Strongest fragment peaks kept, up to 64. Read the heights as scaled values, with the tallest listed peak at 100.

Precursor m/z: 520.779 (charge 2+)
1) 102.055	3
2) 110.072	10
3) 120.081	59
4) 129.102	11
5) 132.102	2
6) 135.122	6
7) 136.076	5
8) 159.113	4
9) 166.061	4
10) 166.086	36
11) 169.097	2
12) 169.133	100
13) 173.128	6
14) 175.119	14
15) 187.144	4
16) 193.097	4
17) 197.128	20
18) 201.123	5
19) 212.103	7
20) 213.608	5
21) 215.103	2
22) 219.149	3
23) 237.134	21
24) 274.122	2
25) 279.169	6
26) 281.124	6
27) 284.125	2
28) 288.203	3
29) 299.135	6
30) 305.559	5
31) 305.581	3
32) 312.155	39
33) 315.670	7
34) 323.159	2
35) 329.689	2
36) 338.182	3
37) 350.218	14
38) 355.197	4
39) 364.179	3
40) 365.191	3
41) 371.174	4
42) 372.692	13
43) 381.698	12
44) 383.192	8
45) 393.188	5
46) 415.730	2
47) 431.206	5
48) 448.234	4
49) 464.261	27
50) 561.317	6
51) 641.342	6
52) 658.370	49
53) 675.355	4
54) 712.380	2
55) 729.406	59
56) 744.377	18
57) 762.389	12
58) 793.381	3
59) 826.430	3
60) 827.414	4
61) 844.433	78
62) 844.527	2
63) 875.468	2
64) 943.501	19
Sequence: PVDAPLC[Carbamidomethyl]LR
Confidence: 99%
Other candidates: n/a
Matched intensity: 55%; Backbone bonds with an ion: 8 of 8; From protein: Fibromodulin (Fmod, P50608); Precursor neutral mass: 1039.543 Da; Cleavage: one end was not made by the enzyme; Order taken from the database: none
Assignments:
1) 102.055	3 = ?
2) 110.072	10 = ?
3) 120.081	59 = ?
4) 129.102	11 = ?
5) 132.102	2 = ?
6) 135.122	6 = ?
7) 136.076	5 = ?
8) 159.113	4 = ?
9) 166.061	4 = ?
10) 166.086	36 = ?
11) 169.097	2 = internal AP
12) 169.133	100 = a2
13) 173.128	6 = ?
14) 175.119	14 = y1
15) 187.144	4 = ?
16) 193.097	4 = ?
17) 197.128	20 = b2
18) 201.123	5 = ?
19) 212.103	7 = ?
20) 213.608	5 = ?
21) 215.103	2 = internal VD
22) 219.149	3 = ?
23) 237.134	21 = ?
24) 274.122	2 = internal LC[Carbamidomethyl]
25) 279.169	6 = ?
26) 281.124	6 = ?
27) 284.125	2 = internal DAP
28) 288.203	3 = y2
29) 299.135	6 = ?
30) 305.559	5 = ?
31) 305.581	3 = ?
32) 312.155	39 = b3
33) 315.670	7 = ?
34) 323.159	2 = ?
35) 329.689	2 = y5 2+
36) 338.182	3 = ?
37) 350.218	14 = ?
38) 355.197	4 = a4
39) 364.179	3 = ?
40) 365.191	3 = ?
41) 371.174	4 = internal PLC[Carbamidomethyl]
42) 372.692	13 = ?
43) 381.698	12 = ?
44) 383.192	8 = b4
45) 393.188	5 = ?
46) 415.730	2 = ?
47) 431.206	5 = y3-NH3
48) 448.234	4 = y3
49) 464.261	27 = ?
50) 561.317	6 = y4
51) 641.342	6 = y5-NH3
52) 658.370	49 = y5
53) 675.355	4 = ?
54) 712.380	2 = y6-NH3
55) 729.406	59 = y6
56) 744.377	18 = ?
57) 762.389	12 = ?
58) 793.381	3 = ?
59) 826.430	3 = y7-H2O
60) 827.414	4 = y7-NH3
61) 844.433	78 = y7
62) 844.527	2 = ?
63) 875.468	2 = ?
64) 943.501	19 = y8

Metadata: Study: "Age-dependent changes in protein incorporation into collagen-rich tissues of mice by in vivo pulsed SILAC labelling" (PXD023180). Species of origin: Mus musculus. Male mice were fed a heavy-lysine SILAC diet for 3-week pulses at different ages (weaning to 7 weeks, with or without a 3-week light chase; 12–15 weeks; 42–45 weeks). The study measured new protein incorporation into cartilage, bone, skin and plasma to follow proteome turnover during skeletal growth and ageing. Sample conditions: treatment: pulsed SILAC heavy lysine diet. Enzyme used for proteolysis: trypsin. The spectra were recorded with HCD fragmentation.